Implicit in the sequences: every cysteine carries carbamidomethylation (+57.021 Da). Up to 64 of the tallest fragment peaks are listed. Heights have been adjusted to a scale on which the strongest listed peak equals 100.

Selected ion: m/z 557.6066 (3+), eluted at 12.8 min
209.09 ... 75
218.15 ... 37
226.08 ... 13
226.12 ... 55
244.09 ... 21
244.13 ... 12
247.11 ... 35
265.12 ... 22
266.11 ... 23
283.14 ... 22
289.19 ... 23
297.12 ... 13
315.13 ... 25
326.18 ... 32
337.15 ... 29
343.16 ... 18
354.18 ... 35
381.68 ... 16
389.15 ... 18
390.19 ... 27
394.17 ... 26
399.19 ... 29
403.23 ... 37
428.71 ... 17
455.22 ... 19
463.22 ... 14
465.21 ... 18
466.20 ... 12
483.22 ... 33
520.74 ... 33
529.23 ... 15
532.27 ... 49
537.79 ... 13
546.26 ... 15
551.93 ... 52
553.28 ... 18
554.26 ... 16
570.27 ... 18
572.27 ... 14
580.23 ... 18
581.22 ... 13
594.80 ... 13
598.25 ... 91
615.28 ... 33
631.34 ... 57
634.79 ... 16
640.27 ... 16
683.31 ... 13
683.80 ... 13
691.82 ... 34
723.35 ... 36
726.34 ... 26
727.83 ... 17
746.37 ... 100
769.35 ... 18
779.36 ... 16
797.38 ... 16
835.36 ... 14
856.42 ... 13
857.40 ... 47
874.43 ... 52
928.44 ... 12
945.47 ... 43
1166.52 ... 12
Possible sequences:
1) KN(-17.03)GAEDKAQDVENAAK | 0.75
2) none of these | 0.25
Precursor neutral mass: 1669.798 Da
Fragment matches: y(2) 218.15, y(3) 289.19, y(4) 403.23, y(5) 532.27, y(6) 631.34, y(7) 746.37, y(8) 874.43, y(9) 945.47, y(11)++ 594.80, y(14)++ 723.35, b(2) 226.12, b(3) 283.14, b(4) 354.18, b(5) 483.22, b(6) 598.25, b(7) 726.34, b(8) 797.38, b(8)++ 399.19, b(9)++ 463.22, b(10)++ 520.74, b(11)++ 570.27, b(12)++ 634.79, b(13)++ 691.82, y(8)-H2O 856.42, y(8)-NH3 857.40, y(8)-H2O++ 428.71, y(9)-NH3 928.44, b(2)-NH3 209.09, b(3)-NH3 266.11, b(4)-NH3 337.15, b(5)-H2O 465.21, b(6)-H2O 580.23, b(6)-NH3 581.22, b(8)-H2O 779.36, b(8)-H2O++ 390.19, a(4) 326.18, a(5) 455.22, parent-NH3+++ 551.93, internal N(-17.03)GA 226.08, internal QD 244.09, internal DK 244.13, internal AQD 315.13, internal QDV 343.16

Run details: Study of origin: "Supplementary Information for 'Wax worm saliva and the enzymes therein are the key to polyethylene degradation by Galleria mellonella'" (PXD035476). Species sampled: Galleria mellonella. Recorded for this sample: material: saliva; time: larva; medium: beeswax. Digestion protease: trypsin. MS instrument: Q Exactive HF.